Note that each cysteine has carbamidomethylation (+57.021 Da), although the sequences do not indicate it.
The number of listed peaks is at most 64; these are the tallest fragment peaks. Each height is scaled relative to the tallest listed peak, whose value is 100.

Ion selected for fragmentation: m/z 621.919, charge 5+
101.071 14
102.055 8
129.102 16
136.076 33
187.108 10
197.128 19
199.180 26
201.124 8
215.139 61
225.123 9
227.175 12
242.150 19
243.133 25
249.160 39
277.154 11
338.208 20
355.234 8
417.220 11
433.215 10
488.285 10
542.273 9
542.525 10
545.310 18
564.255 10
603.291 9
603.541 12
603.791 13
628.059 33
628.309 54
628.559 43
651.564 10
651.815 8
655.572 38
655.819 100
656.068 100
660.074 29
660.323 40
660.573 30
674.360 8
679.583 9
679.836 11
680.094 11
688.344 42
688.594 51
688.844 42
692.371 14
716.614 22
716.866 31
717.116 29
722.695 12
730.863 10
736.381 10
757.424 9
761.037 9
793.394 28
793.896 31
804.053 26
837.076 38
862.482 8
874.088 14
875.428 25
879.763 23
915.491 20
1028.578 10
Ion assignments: 101.071 = immonium Q; 102.055 = a1; 136.076 = immonium Y; 215.139 = a2; 225.123 = b2-18; 243.133 = b2; 338.208 = b3-18; 355.234 = internal LLQ; 417.220 = y4; 545.310 = y5; 674.360 = y6; 722.695 = y18^3; 761.037 = y19^3; 804.053 = y20^3; 837.076 = y21^3; 879.763 = y22^3
Peptide: EILLQVEDERKMAEQYKEQAEKGNAR
Confidence in the match: probable
Calculated mass: 3104.5561 Da | From protein: Myosin-11 (MYH11, P35749) | Position in protein: 1853-1878 | Organism: Homo sapiens | Precursor neutral mass: 3104.559 Da

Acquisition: Sample: Homo sapiens. Recorded for this sample: run type: fraction series; material: ureter tissue; clinical group: healthy; extract: whole tissue protein extract, OFFGel isoelectric focusing prefractionation, tryptic digest; method: Q Exactive, 120 min reversed-phase gradient, DDA; fraction: OFFGel fraction 3. The proteins had been digested by trypsin. Which fragmentation method? HCD.